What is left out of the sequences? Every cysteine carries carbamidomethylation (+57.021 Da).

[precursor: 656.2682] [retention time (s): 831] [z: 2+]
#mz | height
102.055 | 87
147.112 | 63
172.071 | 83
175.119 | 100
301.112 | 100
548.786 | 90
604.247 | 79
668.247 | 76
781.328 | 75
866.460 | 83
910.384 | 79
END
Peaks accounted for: 175.119 = y1 +R | 668.247 = y5 | 781.328 = y6 +L | 910.384 = y7 +E | 172.071 = b2 +NG | 301.112 = b3 +E | 604.247 = y5-CH4SO | 102.055 = immonium E
Peptide matches:
1) NGETELCM(+15.99)EGR: high, 99%
Theoretical neutral mass: 1310.5231 Da | Precursor error: -1.0 ppm | Backbone bonds with an ion: 6 of 10 | Taxon: Homo sapiens

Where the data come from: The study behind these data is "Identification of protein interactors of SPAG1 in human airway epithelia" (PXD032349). Material from Homo sapiens was analysed. Protease for the digest: trypsin. Note that the data were acquired on Q Exactive HF with HCD fragmentation.